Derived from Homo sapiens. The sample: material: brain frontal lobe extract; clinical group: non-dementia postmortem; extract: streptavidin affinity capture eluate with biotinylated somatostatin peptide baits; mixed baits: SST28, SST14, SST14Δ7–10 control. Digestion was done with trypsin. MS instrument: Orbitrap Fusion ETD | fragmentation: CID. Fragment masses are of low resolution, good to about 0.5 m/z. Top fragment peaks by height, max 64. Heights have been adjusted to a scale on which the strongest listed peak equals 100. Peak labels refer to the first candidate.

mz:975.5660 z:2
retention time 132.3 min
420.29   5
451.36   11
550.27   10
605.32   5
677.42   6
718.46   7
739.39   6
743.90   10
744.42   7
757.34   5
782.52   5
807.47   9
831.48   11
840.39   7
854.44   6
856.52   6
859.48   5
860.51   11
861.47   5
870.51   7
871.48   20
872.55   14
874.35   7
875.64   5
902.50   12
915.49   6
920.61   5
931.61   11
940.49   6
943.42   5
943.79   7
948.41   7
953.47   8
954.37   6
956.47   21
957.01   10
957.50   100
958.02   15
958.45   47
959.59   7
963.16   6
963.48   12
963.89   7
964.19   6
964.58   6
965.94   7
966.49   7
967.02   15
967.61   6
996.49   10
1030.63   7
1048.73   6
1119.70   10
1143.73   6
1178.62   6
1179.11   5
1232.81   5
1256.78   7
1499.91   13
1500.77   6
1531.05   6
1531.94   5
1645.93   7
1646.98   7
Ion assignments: 451.36 y1 +K(itraq8), 807.47 y4 +IQD, 920.61 y5 +L, 1048.73 y6 +Q, 1119.70 y7 +A, 1232.81 y8 +L, 1531.05 y11 +NAL, 420.29 b1 +(itraq8)-D, 605.32 b3 +NA, 718.46 b4 +L, 831.48 b5 +L, 902.50 b6 +A, 1143.73 b8 +QL, 1256.78 b9 +I, 1499.91 b11 +QD, 677.42 y3-NH3, 1500.77 b11 M+1, 1531.94 y11 M+1
Candidate peptides:
- (itraq8)-DNALLAQLIQDK(itraq8) | strong, 90%
Modifications: an iTRAQ 8-plex tag on the N-terminus and an iTRAQ 8-plex tag on K12
Molecular formula: C72[13C]14H148N22[15N]2O26
Monoisotopic mass: 1949.1407 Da
Mass error: -11.9 ppm
Intensity explained: 21%
Backbone bonds with an ion: 9 of 11
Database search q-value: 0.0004
From protein: Syntaxin-binding protein 1 (STXBP1, P61764)
Protein positions: 197-208
Protein's organism: Homo sapiens
Residues the ladder does not order: N2-A3, Q10-D11